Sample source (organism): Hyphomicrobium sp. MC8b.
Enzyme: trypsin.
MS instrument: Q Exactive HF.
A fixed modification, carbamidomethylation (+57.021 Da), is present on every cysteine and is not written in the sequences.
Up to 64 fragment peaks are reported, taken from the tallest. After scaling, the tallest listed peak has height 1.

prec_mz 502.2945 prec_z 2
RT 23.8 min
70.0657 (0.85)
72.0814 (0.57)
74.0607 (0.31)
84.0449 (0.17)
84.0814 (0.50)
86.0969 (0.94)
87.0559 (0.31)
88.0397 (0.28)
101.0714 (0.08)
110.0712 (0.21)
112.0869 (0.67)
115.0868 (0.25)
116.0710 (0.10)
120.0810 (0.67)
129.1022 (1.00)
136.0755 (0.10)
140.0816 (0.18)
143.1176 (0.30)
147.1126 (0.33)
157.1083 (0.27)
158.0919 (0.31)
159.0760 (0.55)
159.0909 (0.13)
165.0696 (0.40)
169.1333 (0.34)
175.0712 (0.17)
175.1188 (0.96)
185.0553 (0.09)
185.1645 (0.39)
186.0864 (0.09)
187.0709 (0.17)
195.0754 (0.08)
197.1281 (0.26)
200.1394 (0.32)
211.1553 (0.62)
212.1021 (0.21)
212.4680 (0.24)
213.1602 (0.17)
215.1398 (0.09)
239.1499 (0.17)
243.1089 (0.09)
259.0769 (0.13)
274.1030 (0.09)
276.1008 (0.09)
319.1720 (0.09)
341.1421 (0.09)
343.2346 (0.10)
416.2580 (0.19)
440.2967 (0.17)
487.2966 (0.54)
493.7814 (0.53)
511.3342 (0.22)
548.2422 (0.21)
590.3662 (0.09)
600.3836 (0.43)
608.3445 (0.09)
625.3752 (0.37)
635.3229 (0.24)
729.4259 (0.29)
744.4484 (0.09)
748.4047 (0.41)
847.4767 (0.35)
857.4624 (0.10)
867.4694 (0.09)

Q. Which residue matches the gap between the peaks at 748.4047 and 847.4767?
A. A difference of 99.0720 is observed; it matches valine (V), residue mass 99.0684.

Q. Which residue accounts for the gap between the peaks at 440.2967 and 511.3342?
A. The step is 71.0375; alanine (A) has residue mass 71.0371 and matches it.

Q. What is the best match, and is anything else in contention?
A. RVIAANFGR [0.99]

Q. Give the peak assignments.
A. 72.0814 Imm-V | 86.0969 Imm-L/I | 87.0559 Imm-N | 112.0869 Imm-R-NH3 | 120.0810 Imm-F | 157.1083 y1-H2O | 158.0919 y1-NH3 | 175.1188 y1 | 239.1499 b2-NH3 | 440.2967 b4 | 493.7814 p-NH3++ | 511.3342 b5 | 608.3445 b6-NH3 | 625.3752 b6 | 635.3229 y6 | 748.4047 y7 | 847.4767 y8
Probably mixed in: M(ox)QEIAAAVR (2+), giving 276.1008 b2 | 416.2580 y4 | 487.2966 y5 | 600.3836 y6 | 729.4259 y7